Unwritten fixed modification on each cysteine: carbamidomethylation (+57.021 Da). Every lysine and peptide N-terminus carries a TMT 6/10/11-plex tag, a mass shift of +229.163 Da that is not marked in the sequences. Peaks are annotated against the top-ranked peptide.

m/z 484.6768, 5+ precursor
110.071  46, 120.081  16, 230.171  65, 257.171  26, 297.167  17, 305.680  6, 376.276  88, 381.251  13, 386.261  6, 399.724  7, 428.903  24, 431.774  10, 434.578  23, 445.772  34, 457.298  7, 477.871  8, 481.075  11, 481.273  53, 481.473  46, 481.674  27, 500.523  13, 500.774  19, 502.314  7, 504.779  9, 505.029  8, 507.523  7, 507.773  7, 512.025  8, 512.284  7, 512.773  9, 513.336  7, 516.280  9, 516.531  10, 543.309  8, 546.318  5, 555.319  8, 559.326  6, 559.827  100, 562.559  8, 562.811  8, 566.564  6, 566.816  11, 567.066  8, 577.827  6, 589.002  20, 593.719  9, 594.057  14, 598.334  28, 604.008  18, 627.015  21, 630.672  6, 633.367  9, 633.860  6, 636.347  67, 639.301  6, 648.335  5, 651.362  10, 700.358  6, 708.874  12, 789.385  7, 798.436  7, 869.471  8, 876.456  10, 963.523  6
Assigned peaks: 110.071 -> imm. H, 120.081 -> imm. F, 230.171 -> tag ion, 257.171 -> y2++, 305.680 -> y3-NH3++, 376.276 -> y1+, 381.251 -> b3++, 434.578 -> y8+++, 445.772 -> b4++, 481.075 -> prec-H2O^5, 481.273 -> prec-NH3^5, 481.473 -> prec-NH3^5 isotope, 481.674 -> prec-NH3^5 2nd isotope, 502.314 -> b5++, 512.284 -> y6-H2O++, 512.773 -> y6-NH3++, 513.336 -> y2+, 555.319 -> b10+++, 559.827 -> b6++, 577.827 -> y7++, 598.334 -> b11+++, 633.367 -> b7++, 636.347 -> b12+++, 651.362 -> y8++, 700.358 -> y9-NH3++, 708.874 -> y9++
ID: SSKELDFLREENHK - 0.99
Molecular formula: C98[13C]12H178N25[15N]3O32; Explained intensity: 66%; Cleavages seen: 9 of 13; Taxon: Homo sapiens; Measured neutral mass: 2418.348 Da

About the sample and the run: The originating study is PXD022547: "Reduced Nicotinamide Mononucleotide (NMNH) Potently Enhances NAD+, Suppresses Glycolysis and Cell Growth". The analysed material came from Homo sapiens. Recorded for this sample: material: cultured cells. Proteins were proteolysed with trypsin. Fragmentation by HCD; spectra measured on Orbitrap Fusion Lumos.